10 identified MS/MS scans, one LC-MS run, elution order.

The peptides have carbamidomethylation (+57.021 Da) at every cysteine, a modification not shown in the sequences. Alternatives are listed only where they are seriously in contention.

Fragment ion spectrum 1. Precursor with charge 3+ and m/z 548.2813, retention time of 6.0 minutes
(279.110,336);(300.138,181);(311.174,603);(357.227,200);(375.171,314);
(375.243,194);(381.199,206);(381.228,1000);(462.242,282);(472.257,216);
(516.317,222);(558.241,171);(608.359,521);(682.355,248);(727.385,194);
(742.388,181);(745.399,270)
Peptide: M(+15.99)VQEHSGLHVQPHK
Posterior probability: 90%
Explained peaks: b3-CH4SO 311.17, b3 375.17, y3 381.23, y5 608.36, y6 745.40

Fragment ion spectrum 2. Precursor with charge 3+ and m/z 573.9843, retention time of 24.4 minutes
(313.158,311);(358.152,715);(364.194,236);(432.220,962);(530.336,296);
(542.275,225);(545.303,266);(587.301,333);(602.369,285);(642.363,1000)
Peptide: SLYKTDKLEPLGEAR
Posterior probability: 90%
Explained peaks: b3 364.19, y4 432.22, y5 545.30, y6 642.36

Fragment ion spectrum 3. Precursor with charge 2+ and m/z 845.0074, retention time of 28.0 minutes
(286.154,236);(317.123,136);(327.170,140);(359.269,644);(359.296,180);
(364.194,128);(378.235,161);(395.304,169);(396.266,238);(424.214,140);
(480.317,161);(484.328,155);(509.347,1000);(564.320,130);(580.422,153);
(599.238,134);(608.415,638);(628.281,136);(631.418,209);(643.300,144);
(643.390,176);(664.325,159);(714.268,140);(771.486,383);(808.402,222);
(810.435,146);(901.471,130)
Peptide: KGPLIVYGTEGSKIVK
Posterior probability: 90%
Explained peaks: y3 359.27, b4 396.27, b5 509.35, a6 580.42, b6 608.42, y6 631.42, internal-PLIVYG 643.39, b7 771.49

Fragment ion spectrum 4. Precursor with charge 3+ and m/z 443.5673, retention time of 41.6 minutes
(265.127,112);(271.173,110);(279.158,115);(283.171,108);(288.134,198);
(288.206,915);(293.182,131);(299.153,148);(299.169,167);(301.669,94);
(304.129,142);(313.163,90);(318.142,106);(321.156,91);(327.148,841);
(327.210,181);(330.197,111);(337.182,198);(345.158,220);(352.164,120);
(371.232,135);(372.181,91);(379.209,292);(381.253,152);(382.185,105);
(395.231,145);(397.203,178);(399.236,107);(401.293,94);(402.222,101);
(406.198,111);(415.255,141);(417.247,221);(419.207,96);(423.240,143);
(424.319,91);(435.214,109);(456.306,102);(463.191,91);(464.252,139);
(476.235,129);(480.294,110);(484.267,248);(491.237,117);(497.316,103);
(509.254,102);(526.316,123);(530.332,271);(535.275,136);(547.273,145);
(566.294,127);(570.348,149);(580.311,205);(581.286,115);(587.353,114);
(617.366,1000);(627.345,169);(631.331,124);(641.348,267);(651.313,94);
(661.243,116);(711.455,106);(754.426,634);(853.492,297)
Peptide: MGTWVHSIELR
Posterior probability: 99%
Explained peaks: y2 288.21, internal-GTW-H2O 327.15, internal-GTW 345.16, y3-H2O 399.24, y3 417.25, y4 530.33, y5 617.37, y6 754.43, y7 853.49

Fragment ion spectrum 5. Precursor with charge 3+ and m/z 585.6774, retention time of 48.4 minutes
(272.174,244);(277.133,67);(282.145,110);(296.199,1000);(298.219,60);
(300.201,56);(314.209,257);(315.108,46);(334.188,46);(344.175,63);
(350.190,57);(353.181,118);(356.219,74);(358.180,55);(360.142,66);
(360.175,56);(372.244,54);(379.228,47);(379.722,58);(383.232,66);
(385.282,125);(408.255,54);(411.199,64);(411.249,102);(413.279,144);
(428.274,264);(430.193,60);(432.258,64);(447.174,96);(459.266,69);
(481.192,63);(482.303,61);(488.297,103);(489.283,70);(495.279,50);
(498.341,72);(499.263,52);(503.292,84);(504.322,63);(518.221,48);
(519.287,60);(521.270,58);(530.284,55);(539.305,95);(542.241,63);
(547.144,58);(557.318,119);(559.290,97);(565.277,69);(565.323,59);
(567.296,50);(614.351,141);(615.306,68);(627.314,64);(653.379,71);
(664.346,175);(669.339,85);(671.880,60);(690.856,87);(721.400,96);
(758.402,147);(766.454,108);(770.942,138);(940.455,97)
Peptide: LTVVSTEEILLERPR
Posterior probability: 90%
Explained peaks: y2 272.17, b3-H2O 296.20, b3 314.21, internal-EIL 356.22, internal-TEE 360.14, a4 385.28, y3-NH3 411.25, b4 413.28, y3 428.27, internal-STEE 447.17, b5-H2O 482.30, y4-H2O 539.31, y4 557.32, y5-NH3 653.38, y11++ 671.88, y12++ 721.40, y6-NH3 766.45, y13++ 770.94

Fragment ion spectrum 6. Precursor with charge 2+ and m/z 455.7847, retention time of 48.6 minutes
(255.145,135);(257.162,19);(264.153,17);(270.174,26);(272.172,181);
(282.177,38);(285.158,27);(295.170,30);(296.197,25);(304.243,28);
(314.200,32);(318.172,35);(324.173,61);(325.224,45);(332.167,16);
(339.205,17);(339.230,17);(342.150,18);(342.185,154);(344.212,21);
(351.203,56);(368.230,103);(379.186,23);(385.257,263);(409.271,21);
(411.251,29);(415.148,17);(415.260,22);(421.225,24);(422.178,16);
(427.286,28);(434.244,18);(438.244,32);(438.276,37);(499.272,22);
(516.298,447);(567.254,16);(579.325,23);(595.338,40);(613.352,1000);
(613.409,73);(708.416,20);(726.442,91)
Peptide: ALLPMLPR
Posterior probability: 99%
Explained peaks: y2-NH3 255.15, y2 272.17, internal-LPM 342.19, y3-NH3 368.23, y3 385.26, y4-NH3 499.27, y4 516.30, y5 613.35, y6 726.44

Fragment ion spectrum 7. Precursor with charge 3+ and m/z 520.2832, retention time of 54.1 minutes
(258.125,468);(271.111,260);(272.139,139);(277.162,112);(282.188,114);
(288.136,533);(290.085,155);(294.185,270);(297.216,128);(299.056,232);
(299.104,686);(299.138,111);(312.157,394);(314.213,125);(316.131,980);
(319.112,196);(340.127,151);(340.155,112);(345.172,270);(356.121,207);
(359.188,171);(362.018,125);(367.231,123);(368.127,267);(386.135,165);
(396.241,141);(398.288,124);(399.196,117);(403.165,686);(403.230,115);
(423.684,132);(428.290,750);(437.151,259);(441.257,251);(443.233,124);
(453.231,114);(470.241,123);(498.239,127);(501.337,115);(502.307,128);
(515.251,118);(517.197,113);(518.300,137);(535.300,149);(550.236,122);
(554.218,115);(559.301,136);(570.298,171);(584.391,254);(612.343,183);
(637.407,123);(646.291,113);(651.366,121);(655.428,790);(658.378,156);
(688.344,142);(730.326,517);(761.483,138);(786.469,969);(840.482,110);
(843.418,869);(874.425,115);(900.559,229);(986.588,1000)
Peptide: AWWESLMARPAIK
Posterior probability: 99%
Explained peaks: b2 258.13, y3-NH3 314.21, internal-MAR 359.19, internal-WES 403.17, y4 428.29, y5 584.39, y6 655.43, y7 786.47, y9 986.59

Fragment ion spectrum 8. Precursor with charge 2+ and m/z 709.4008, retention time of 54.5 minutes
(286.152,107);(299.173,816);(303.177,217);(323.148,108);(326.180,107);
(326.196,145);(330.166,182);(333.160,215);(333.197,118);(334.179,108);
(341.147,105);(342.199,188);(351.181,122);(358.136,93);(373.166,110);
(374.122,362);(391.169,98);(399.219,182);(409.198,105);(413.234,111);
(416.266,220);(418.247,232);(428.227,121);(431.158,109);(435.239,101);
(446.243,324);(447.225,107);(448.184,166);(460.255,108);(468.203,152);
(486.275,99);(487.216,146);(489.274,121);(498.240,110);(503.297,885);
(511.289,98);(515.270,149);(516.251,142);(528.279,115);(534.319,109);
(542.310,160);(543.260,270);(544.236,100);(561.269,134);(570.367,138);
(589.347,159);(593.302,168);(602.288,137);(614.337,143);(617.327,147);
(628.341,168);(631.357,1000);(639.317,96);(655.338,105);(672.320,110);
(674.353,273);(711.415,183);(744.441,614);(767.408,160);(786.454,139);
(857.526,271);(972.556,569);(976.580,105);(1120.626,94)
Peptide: LGQFDLLQSLQR
Posterior probability: 99%
Explained peaks: y2-NH3 286.15, b3 299.17, y2 303.18, internal-GQF 333.16, y3 416.27, a4 418.25, b4-H2O 428.23, b4 446.24, internal-GQFD 448.18, y4-NH3 486.28, internal-FDLL 489.27, y4 503.30, b5-H2O 543.26, b5 561.27, y5-NH3 614.34, y5 631.36, b6 674.35, y6 744.44, y7 857.53, y8 972.56

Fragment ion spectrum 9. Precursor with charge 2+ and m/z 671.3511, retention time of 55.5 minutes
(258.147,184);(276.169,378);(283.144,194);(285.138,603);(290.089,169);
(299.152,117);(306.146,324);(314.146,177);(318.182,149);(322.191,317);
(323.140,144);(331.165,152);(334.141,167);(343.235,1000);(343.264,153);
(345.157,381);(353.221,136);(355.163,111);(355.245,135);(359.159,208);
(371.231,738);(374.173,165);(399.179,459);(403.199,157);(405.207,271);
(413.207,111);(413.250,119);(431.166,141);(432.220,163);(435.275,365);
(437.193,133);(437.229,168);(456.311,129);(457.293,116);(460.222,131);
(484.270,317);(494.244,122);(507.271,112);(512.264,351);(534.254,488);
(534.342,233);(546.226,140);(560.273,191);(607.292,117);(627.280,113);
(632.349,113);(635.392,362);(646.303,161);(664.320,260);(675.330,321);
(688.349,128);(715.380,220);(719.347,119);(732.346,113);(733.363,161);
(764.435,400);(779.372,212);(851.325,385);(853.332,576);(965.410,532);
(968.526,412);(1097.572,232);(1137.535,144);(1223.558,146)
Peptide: LMEGFETVIFR
Posterior probability: 99%
Explained peaks: y2 322.19, b3 374.17, y3 435.28, y4 534.34, y5 635.39, y6 764.44, y8 968.53, y9 1097.57

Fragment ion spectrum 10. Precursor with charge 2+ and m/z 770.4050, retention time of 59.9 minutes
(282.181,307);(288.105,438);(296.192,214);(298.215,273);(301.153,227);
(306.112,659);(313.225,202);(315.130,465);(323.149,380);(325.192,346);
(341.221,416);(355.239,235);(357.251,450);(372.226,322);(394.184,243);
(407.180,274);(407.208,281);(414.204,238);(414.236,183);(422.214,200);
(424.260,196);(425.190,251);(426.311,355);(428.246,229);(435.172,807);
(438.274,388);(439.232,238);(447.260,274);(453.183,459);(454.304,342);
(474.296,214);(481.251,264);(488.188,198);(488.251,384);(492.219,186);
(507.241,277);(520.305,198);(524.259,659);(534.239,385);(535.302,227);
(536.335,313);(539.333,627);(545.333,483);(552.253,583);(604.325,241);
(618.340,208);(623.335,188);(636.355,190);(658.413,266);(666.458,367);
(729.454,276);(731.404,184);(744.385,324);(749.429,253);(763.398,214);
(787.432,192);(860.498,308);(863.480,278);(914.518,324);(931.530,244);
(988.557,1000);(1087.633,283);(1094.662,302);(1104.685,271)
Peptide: M(+15.99)ASFVGAMAIADLVK
Posterior probability: 99%
Explained peaks: b3-H2O 288.11, b3 306.11, a4 425.19, b4-H2O 435.17, b4 453.18, y4 474.30, b5-CH4SO 488.25, a5 524.26, b5-H2O 534.24, y5 545.33, b5 552.25, y6 658.41, y7 729.45, y8 860.50, y9-NH3 914.52, y9 931.53, y10 988.56, y11 1087.63

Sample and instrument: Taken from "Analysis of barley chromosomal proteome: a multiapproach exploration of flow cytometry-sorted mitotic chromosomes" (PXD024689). The material is from Hordeum vulgare. Formaldehyde-fixed flow-sorted chromosomes were decrosslinked by heat, DNA digested by nuclease, proteins digested with trypsin in-gel or in-solution, peptides fractionated by SCX or reversed-phase microgradient, then nanoLC-MS/MS on a maXis UHR-Q-TOF, top-5 data-dependent CID. Experimental condition: strain: Morex. Digestion of the proteins employed trypsin. MS/MS acquired on maXis.